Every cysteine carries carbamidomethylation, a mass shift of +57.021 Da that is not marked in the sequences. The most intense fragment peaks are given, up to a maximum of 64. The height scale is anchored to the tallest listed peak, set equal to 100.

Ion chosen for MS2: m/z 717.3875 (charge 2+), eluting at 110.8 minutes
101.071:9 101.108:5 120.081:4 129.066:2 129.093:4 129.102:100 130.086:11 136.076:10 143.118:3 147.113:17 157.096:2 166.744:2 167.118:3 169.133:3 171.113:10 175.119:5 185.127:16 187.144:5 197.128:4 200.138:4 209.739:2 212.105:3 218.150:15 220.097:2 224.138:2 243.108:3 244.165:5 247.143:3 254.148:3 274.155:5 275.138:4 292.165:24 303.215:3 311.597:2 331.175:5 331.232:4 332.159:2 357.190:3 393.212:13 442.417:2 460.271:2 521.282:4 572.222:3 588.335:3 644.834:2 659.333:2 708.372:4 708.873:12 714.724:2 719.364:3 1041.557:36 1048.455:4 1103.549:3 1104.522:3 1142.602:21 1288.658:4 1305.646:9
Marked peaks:
- y1 +K, 147.113
- y2 +A, 218.150
- y3 +L, 331.232
- y4 +E, 460.271
- y5 +Q, 588.335
- y9, 1041.557
- y9^2, 521.282
- y10 +T, 1142.602
- b2 +KY, 292.165
- b3 +T, 393.212
- y1-H2O, 129.102
- y1-NH3, 130.086
- y2-H2O, 200.138
- b2-H2O, 274.155
- b2-NH3, 275.138
- a1, 101.108
- p-H2O^2, 708.372
- p-NH3^2, 708.873
- LA internal, 185.127
- imm. Q, 101.071
- imm. Y, 136.076
Rank 1: KYTPNELQELAK
Est. probability: 99%
Modified residues: none
Calculated monoisotopic mass: 1432.7562 Da
Explained intensity: 72%
Backbone bonds with an ion: 7 of 11
Source protein: Uncharacterized protein (TRIADDRAFT_33763, B3SD55)
Residues whose order the peaks leave open: K1-Y2, P4-L7

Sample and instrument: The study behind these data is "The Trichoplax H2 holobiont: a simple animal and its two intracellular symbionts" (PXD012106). The sample comes from Trichoplax sp. H2. Experimental condition: material: whole animals. The proteins were cleaved with trypsin. The peptide ions were fragmented by HCD; the mass spectrometer was Q Exactive.